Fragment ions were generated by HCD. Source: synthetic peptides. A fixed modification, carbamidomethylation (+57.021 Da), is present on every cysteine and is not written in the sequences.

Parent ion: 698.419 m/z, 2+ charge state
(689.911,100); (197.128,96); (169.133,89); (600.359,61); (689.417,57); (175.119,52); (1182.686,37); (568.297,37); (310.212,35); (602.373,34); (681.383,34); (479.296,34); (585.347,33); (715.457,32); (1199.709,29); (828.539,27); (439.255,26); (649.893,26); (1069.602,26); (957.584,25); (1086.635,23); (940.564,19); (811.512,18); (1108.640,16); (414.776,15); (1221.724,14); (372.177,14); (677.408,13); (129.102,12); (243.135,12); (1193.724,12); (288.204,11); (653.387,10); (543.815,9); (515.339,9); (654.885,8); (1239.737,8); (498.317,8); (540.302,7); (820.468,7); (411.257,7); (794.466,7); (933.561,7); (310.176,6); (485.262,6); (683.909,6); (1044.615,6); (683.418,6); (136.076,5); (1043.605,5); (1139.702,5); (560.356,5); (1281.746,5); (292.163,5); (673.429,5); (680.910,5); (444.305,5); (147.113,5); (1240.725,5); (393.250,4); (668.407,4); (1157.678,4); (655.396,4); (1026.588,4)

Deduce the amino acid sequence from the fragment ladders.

The precursor sits at m/z 698.419 with charge 2+, so the neutral mass is 1394.823 Da.

y fragments, read from the C-terminus, starting with one water and one proton (19.018):
y1 175.119: +156.101 = R
y2 288.204: +113.085 = L/I
y3 444.305: +156.101 = R
y4 515.339: +71.034 = A
y5 602.373: +87.034 = S
y6 715.457: +113.084 = L/I
y7 828.539: +113.082 = L/I
y8 957.584: +129.045 = E
y9 1086.635: +129.051 = E
y10 1199.709: +113.074 = L/I
Gap from the last y ion to MH+: 196.12 = tentatively P + V, order unknown

We read the b series from the N-terminus, starting from a proton (1.007):
b2 197.128: +196.121 = tentatively P + V, order unknown
b3 310.212: +113.084 = L/I
b4 439.255: +129.043 = E
b5 568.297: +129.042 = E
b6 681.383: +113.086 = L/I
b7 794.466: +113.083 = L/I
b(n) 1108.640: +314.174 = tentatively K + W, order unknown
b(n) 1221.724: +113.084 = L/I
How far from the last b ion to MH+ minus water? 156.10 = R

Partial sequence: {196.121}LEELLSARLR. I and L are not distinguished.

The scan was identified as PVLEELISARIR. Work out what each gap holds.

Gap 196.121 -> PV (196.121)
The peptide's calculated mass is 1394.825 Da.

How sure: secure, 99%
Interpreted peaks: 169.133 (a2), 175.119 (y1), 197.128 (b2), 243.135 (internal LE), 288.204 (y2), 310.212 (b3), 372.177 (internal LEE), 411.257 (a4), 414.776 (y7^2+), 439.255 (b4), 444.305 (y3), 479.296 (y8^2+), 485.262 (internal LEEL), 498.317 (y4-NH3), 515.339 (y4), 540.302 (a5), 543.815 (y9^2+), 568.297 (b5), 585.347 (y5-NH3), 600.359 (y10^2+), 602.373 (y5), 649.893 (y11^2+), 653.387 (a6), 681.383 (b6), 689.417 (precursor-H2O^2+), 689.911 (precursor-NH3^2+), 715.457 (y6), 794.466 (b7), 811.512 (y7-NH3), 828.539 (y7), 940.564 (y8-NH3), 957.584 (y8), 1069.602 (y9-NH3), 1086.635 (y9), 1108.640 (b10), 1182.686 (y10-NH3), 1193.724 (a11), 1199.709 (y10), 1221.724 (b11), 1281.746 (y11-NH3)